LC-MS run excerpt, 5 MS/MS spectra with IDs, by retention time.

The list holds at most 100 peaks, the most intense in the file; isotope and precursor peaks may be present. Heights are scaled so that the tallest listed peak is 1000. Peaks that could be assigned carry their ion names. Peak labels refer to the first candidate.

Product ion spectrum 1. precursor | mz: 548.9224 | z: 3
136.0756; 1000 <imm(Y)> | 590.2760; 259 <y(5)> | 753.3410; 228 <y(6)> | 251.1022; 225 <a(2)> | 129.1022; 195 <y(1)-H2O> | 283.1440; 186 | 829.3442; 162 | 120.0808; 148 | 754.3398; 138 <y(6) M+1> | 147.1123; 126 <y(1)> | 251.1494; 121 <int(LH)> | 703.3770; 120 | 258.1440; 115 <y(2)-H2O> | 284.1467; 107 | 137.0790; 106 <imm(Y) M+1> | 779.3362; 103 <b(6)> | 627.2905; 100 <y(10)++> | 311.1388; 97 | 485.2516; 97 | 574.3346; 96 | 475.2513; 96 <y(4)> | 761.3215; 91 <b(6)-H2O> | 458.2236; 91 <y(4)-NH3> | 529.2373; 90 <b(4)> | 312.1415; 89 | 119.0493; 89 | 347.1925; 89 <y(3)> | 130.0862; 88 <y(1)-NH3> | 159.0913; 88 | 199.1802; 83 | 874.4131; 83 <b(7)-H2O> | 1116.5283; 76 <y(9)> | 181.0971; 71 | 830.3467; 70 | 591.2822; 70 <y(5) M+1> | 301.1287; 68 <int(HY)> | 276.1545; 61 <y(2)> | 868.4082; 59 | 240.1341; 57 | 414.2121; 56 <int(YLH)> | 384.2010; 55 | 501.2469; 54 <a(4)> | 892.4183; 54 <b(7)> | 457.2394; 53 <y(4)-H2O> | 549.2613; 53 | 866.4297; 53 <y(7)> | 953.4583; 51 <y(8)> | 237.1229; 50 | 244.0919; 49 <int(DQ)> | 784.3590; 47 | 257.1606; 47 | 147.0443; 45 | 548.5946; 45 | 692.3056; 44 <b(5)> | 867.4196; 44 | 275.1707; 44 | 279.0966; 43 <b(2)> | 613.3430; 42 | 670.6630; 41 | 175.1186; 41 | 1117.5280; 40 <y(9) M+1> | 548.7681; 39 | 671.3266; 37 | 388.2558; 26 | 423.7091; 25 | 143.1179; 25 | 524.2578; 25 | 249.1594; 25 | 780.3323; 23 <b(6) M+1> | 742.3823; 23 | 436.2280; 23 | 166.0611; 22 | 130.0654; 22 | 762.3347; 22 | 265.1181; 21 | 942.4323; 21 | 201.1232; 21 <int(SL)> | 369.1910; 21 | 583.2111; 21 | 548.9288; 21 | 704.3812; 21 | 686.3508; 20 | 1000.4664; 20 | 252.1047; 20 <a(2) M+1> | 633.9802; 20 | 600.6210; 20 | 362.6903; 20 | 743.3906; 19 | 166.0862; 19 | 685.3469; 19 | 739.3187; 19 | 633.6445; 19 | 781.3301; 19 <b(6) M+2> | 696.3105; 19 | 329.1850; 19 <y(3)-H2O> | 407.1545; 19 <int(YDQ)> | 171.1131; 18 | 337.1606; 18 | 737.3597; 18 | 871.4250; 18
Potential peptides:
1. N[Deamidated]YLHYSLYDQAEK, near certain

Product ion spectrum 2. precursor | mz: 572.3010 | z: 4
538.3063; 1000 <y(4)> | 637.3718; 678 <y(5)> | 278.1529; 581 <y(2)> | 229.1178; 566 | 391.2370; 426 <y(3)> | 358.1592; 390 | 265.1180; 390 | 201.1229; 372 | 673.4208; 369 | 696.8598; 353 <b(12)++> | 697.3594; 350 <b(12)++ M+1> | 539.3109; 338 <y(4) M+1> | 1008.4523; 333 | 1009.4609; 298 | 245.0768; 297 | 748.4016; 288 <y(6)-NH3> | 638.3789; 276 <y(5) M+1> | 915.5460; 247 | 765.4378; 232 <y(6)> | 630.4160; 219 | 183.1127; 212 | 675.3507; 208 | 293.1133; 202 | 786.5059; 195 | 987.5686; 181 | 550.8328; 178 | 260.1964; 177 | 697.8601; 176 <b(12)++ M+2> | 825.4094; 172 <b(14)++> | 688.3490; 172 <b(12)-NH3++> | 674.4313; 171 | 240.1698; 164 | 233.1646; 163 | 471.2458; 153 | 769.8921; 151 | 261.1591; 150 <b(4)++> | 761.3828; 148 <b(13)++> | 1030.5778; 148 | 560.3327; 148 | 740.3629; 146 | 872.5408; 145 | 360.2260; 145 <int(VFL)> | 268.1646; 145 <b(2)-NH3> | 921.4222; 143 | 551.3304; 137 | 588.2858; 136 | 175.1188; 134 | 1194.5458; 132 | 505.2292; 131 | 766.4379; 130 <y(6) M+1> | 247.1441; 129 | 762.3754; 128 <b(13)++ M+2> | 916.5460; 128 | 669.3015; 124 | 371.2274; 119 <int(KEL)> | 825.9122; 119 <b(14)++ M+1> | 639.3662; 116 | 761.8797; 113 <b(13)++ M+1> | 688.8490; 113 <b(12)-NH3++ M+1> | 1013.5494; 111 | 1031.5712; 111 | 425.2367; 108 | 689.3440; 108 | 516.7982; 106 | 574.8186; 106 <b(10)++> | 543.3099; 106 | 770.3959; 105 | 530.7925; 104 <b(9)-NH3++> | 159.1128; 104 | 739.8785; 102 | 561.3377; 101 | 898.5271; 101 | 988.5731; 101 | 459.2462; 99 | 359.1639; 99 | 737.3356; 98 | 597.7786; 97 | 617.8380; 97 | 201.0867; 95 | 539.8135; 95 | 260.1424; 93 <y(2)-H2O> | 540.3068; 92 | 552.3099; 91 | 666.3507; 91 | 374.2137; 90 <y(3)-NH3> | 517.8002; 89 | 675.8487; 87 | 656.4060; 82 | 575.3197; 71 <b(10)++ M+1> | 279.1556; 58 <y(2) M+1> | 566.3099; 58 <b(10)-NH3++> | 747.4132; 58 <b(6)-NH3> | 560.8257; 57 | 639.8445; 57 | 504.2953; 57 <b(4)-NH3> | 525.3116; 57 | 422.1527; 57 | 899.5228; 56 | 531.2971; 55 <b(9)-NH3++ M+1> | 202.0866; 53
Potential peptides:
1. [Carbamyl]-KLVHDKELAAEDEQVFLMK, near certain

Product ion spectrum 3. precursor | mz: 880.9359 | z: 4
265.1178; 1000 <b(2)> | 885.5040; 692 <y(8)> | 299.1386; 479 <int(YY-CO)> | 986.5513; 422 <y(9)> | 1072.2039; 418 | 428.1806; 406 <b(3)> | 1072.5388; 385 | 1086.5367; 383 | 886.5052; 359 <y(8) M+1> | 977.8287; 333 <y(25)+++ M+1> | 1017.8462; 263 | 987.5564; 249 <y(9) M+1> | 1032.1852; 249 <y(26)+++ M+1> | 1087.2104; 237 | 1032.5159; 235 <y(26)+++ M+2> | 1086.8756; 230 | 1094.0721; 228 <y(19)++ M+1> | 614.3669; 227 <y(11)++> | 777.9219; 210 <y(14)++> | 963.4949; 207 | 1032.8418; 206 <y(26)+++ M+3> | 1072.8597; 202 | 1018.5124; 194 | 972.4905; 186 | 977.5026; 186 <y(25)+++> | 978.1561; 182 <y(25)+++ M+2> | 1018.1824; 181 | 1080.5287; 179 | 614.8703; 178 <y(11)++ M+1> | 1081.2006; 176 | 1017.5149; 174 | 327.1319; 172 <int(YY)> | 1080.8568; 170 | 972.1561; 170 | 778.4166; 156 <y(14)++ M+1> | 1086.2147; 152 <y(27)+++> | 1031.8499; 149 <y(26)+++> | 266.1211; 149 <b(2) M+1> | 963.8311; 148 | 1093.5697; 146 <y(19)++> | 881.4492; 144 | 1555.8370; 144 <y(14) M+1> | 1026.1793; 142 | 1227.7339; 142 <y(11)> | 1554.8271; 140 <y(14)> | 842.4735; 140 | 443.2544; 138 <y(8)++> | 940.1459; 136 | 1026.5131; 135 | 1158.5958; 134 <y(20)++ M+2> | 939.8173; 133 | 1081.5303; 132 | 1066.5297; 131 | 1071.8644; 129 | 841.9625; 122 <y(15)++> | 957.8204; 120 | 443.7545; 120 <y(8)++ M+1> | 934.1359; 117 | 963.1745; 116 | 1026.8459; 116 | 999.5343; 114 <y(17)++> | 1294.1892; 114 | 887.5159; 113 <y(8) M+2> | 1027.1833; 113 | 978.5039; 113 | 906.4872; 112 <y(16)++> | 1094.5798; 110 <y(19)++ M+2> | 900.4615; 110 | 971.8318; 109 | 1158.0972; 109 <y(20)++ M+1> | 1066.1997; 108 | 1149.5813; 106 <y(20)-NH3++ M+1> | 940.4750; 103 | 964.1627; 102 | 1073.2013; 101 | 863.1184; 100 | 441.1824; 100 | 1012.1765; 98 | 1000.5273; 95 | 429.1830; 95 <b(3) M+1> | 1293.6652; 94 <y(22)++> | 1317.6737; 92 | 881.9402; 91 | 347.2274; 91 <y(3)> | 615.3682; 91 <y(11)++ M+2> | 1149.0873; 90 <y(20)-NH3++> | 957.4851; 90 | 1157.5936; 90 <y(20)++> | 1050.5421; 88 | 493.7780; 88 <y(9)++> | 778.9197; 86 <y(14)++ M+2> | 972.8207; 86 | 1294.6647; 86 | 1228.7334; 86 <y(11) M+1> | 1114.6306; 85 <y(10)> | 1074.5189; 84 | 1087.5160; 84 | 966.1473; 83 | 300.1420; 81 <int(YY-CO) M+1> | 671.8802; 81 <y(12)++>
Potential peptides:
1. TYYYNTETK[Carbamyl]QSTWEKPDDLKTPAEQLLSK, near certain

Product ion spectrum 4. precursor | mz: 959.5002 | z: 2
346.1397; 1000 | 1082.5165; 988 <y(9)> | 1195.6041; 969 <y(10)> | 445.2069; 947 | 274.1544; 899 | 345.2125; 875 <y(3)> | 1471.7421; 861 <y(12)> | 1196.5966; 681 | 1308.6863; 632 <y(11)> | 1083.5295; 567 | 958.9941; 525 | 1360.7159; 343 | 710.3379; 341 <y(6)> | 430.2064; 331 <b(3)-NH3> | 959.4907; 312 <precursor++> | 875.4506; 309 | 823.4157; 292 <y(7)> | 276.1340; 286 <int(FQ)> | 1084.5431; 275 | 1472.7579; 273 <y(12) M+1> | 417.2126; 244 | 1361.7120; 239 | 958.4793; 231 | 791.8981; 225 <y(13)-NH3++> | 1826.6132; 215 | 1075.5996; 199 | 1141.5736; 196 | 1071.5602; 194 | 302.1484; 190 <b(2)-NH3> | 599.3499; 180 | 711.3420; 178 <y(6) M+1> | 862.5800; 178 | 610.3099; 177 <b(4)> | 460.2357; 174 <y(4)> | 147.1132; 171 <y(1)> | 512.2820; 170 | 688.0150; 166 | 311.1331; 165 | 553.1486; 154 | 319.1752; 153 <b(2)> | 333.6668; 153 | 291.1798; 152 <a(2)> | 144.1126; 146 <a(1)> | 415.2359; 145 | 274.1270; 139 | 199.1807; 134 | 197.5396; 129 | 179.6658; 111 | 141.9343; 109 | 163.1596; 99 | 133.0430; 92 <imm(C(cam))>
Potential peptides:
1. [Carbamyl]-KFQYLLC[Carbamidomethyl]VLSYDPTK, very likely

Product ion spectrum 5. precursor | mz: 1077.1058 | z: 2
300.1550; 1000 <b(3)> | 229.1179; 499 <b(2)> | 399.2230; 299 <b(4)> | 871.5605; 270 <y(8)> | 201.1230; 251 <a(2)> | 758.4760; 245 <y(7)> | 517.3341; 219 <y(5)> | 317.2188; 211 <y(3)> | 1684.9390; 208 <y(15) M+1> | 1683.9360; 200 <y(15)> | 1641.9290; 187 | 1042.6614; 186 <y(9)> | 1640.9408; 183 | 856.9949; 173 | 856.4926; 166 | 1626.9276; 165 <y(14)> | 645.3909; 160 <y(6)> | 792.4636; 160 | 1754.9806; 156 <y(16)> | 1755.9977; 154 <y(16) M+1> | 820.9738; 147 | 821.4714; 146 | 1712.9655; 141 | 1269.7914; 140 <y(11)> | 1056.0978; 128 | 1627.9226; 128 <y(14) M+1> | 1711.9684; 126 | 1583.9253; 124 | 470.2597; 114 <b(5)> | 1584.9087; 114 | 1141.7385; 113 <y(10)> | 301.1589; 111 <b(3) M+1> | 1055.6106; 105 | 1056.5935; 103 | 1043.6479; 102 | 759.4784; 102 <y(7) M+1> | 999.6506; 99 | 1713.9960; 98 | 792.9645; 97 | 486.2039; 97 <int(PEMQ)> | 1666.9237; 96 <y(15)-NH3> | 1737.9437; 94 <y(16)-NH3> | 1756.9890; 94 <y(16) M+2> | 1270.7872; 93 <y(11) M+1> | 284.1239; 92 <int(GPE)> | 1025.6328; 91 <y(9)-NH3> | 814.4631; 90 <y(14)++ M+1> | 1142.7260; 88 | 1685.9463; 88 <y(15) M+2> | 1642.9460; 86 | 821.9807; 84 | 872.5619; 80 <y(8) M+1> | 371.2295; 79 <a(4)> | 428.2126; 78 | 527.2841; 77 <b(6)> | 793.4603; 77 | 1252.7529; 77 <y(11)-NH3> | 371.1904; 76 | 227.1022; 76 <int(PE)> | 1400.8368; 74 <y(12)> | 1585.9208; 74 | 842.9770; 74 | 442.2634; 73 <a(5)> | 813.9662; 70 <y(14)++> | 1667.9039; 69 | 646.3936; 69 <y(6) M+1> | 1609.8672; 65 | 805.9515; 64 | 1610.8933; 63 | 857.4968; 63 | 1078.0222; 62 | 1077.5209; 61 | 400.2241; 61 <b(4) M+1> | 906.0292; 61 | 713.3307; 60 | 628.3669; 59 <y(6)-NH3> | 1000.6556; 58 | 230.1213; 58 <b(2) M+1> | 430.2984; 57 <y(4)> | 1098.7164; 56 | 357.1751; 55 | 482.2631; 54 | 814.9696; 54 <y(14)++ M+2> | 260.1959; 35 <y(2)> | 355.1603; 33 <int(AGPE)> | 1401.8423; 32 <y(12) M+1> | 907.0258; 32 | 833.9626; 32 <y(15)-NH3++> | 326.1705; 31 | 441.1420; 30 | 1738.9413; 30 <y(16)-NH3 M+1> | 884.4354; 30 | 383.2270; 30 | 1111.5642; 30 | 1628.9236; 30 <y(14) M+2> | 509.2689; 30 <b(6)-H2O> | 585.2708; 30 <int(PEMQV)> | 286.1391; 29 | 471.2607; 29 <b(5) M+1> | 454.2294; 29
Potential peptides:
1. DLAVAGPEMQVK[Carbamyl]LLQSLGLK, near certain

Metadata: Sample: Homo sapiens. Conditions of this sample: strain: LoVo. The digesting enzyme was trypsin. Precursor fragmentation: HCD.